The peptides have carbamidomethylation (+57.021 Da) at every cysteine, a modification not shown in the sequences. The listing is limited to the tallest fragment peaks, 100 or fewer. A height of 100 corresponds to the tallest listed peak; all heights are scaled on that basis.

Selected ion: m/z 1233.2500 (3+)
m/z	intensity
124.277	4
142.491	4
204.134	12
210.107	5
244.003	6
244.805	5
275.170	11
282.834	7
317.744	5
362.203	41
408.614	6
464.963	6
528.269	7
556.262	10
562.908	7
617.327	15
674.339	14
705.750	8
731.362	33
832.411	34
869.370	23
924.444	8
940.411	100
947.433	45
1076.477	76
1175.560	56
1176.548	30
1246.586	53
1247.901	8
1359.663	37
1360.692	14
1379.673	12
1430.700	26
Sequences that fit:
* GHGDTAASTAAPLSEEGEVTSGLQ(deam)ALAVEDTGGPSASAGK: 0.65
* GHGDTAASTAAPLSEEGEVTSGLQALAVEDTGGPSASAGK via the M+1 peak: 0.20
The extra dalton could be deamidation or an isotope peak.
Protein: PAXIP1-associated glutamate-rich protein 1 (PAGR1, Q9BTK6); Position in protein: 6-45
Fragment ions under the best match: 204.13 y_2+; 275.17 y_3+; 362.20 y_4+; 556.26 int. PLSEE; 617.33 y_7+; 674.34 y_8+; 731.36 y_9+; 832.41 y_10+; 869.37 b_10+; 940.41 b_11+; 947.43 y_11+; 1076.48 y_12+; 1175.56 y_13+; 1246.59 y_14+; 1359.66 y_15+; 1379.67 y_29++; 1430.70 y_16+

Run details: The specimen is from Homo sapiens. Digestion was done with trypsin. The experiment used HCD for fragmentation.